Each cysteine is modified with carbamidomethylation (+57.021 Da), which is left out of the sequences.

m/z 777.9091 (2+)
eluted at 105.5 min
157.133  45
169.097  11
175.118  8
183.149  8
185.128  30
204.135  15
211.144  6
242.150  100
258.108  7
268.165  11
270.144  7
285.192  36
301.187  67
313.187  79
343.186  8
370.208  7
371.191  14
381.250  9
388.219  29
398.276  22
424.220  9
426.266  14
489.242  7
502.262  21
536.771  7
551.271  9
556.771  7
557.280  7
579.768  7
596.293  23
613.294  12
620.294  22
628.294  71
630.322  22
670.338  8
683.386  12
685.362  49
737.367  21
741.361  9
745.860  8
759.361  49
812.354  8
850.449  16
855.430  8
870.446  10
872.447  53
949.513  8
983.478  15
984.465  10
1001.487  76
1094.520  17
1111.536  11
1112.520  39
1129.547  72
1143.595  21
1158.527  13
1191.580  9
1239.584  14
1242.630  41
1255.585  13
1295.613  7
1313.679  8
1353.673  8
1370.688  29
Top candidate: ALGALQELEQNSPGK (0.99)
Molecular formula: C66H111N19O24; Calculated mass: 1553.8049 Da; Mass error: -0.8 ppm; Bond coverage: 12 of 14; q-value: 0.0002; Source protein: Elongation factor Tu (tufA, O66429); Taxon: Aquifex aeolicus; Neutral mass: 1553.804 Da
Peaks accounted for:
157.133  45 (a2)
169.097  11 (?)
175.118  8 (?)
183.149  8 (?)
185.128  30 (b2)
204.135  15 (y2)
211.144  6 (?)
242.150  100 (b3)
258.108  7 (int QE)
268.165  11 (?)
270.144  7 (?)
285.192  36 (a4)
301.187  67 (y3)
313.187  79 (b4)
343.186  8 (?)
370.208  7 (y4-H2O)
371.191  14 (y4-NH3)
381.250  9 (?)
388.219  29 (y4)
398.276  22 (a5)
424.220  9 (?)
426.266  14 (b5)
489.242  7 (?)
502.262  21 (y5)
536.771  7 (?)
551.271  9 (?)
556.771  7 (?)
557.280  7 (?)
579.768  7 (?)
596.293  23 (?)
613.294  12 (y6-NH3)
620.294  22 (?)
628.294  71 (?)
630.322  22 (y6)
670.338  8 (?)
683.386  12 (?)
685.362  49 (?)
737.367  21 (?)
741.361  9 (?)
745.860  8 (?)
759.361  49 (y7)
812.354  8 (?)
850.449  16 (?)
855.430  8 (?)
870.446  10 (?)
872.447  53 (y8)
949.513  8 (?)
983.478  15 (y9-H2O)
984.465  10 (y9-NH3)
1001.487  76 (y9)
1094.520  17 (?)
1111.536  11 (y10-H2O)
1112.520  39 (y10-NH3)
1129.547  72 (y10)
1143.595  21 (?)
1158.527  13 (?)
1191.580  9 (?)
1239.584  14 (?)
1242.630  41 (y11)
1255.585  13 (?)
1295.613  7 (?)
1313.679  8 (y12)
1353.673  8 (y13-NH3)
1370.688  29 (y13)

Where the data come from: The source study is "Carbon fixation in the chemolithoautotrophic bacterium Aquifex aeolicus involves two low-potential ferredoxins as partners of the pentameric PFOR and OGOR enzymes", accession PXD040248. The sample was sourced from Aquifex aeolicus. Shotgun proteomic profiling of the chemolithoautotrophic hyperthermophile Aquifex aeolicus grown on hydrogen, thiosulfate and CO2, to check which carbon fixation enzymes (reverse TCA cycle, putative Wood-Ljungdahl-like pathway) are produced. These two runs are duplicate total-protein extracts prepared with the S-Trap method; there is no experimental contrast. Sample conditions: strain: VF5; material: cells; medium: SME mineral medium with thiosulfate under H2/CO2; time: late exponential phase; extract: total protein extract (5% SDS), S-Trap digestion. Digest: trypsin. Acquisition details: instrument Q Exactive, fragmentation HCD.